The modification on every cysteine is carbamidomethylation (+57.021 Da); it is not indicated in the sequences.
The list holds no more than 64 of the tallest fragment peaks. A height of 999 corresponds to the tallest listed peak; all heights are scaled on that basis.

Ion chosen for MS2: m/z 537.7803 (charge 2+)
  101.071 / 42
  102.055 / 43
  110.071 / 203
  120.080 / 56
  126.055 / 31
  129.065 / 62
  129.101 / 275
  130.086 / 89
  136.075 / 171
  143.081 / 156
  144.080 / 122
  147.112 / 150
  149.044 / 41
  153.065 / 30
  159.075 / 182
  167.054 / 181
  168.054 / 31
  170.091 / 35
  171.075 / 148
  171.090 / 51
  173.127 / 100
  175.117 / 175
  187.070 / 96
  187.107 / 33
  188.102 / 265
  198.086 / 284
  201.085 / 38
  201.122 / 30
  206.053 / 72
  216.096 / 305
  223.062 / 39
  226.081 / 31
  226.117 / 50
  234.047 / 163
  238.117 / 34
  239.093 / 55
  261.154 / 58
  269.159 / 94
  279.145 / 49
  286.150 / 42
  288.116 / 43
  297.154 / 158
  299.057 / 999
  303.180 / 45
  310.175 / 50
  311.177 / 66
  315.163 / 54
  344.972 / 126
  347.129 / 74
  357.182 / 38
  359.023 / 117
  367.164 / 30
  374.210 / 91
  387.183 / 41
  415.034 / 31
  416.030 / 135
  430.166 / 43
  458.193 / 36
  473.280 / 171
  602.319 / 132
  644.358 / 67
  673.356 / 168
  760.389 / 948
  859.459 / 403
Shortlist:
- NTVSAEVAQR, probability 99%
PTMs: none | Formula: C43H75N15O17 | Share of listed intensity explained: 47% | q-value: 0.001 | Neutral mass: 1073.546 Da | Residues the ladder does not order: N1-T2
Peaks accounted for:
  101.071 / 42 = Imm-Q
  102.055 / 43 = Imm-E
  110.071 / 203 = unassigned
  120.080 / 56 = unassigned
  126.055 / 31 = unassigned
  129.065 / 62 = unassigned
  129.101 / 275 = unassigned
  130.086 / 89 = unassigned
  136.075 / 171 = unassigned
  143.081 / 156 = unassigned
  144.080 / 122 = unassigned
  147.112 / 150 = unassigned
  149.044 / 41 = unassigned
  153.065 / 30 = unassigned
  159.075 / 182 = internal SA
  167.054 / 181 = unassigned
  168.054 / 31 = unassigned
  170.091 / 35 = unassigned
  171.075 / 148 = unassigned
  171.090 / 51 = unassigned
  173.127 / 100 = internal TV-CO
  175.117 / 175 = y1
  187.070 / 96 = unassigned
  187.107 / 33 = internal VS
  188.102 / 265 = a2
  198.086 / 284 = b2-H2O
  201.085 / 38 = internal AE
  201.122 / 30 = internal TV
  206.053 / 72 = unassigned
  216.096 / 305 = b2
  223.062 / 39 = unassigned
  226.081 / 31 = unassigned
  226.117 / 50 = unassigned
  234.047 / 163 = unassigned
  238.117 / 34 = unassigned
  239.093 / 55 = unassigned
  261.154 / 58 = unassigned
  269.159 / 94 = unassigned
  279.145 / 49 = unassigned
  286.150 / 42 = y2-NH3
  288.116 / 43 = internal SAE
  297.154 / 158 = b3-H2O
  299.057 / 999 = unassigned
  303.180 / 45 = y2
  310.175 / 50 = unassigned
  311.177 / 66 = unassigned
  315.163 / 54 = b3
  344.972 / 126 = unassigned
  347.129 / 74 = unassigned
  357.182 / 38 = y3-NH3
  359.023 / 117 = unassigned
  367.164 / 30 = unassigned
  374.210 / 91 = y3
  387.183 / 41 = internal VSAE
  415.034 / 31 = unassigned
  416.030 / 135 = unassigned
  430.166 / 43 = unassigned
  458.193 / 36 = unassigned
  473.280 / 171 = y4
  602.319 / 132 = y5
  644.358 / 67 = unassigned
  673.356 / 168 = y6
  760.389 / 948 = y7
  859.459 / 403 = y8

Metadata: Cleavage enzyme: trypsin. The instrument used was Q Exactive. Multiply charged fragments may be listed at their singly charged m/z, since the data were charge-deconvoluted.